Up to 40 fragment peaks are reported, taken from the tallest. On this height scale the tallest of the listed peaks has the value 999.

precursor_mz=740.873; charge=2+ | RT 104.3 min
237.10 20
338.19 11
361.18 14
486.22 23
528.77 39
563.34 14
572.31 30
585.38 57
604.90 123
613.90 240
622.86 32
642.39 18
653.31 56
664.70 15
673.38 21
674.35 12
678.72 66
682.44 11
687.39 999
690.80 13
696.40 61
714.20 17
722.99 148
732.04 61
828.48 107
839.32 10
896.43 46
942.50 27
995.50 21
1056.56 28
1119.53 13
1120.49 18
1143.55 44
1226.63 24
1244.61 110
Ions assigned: y(2) at 237.10 | y(3) at 338.19 | b(3) at 486.22 | b(4) at 585.38 | b(5) at 642.39 | y(6) at 653.31 | p-H2O^2 at 732.04 | b(6) at 828.48 | y(8) at 896.43 | b(7) at 942.50 | y(9) at 995.50 | b(8) at 1056.56 | b(9) at 1143.55 | b(10)-H2O at 1226.63 | b(10) at 1244.61
Sequences that fit:
1. [TMT6plex]-AANVGWNNSTFA (99%)
Modifications: a TMT 6/10/11-plex tag on the N-terminus
Chemical formula: C63[13C]4H98N17[15N]O20
Calculated monoisotopic mass: 1479.7309 Da
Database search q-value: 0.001
Source protein: Macrophage migration inhibitory factor (MIF, P14174)
Taxon: Homo sapiens
Residues the ladder does not order: A1-N3, F11-A12

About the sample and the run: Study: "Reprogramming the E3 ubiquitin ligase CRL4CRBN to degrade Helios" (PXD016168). Source organism: Homo sapiens. Digestion: trypsin. The fragmentation method was CID, and the measurements were made on Orbitrap Fusion Lumos. Fragment masses are of low resolution, good to about 0.5 m/z.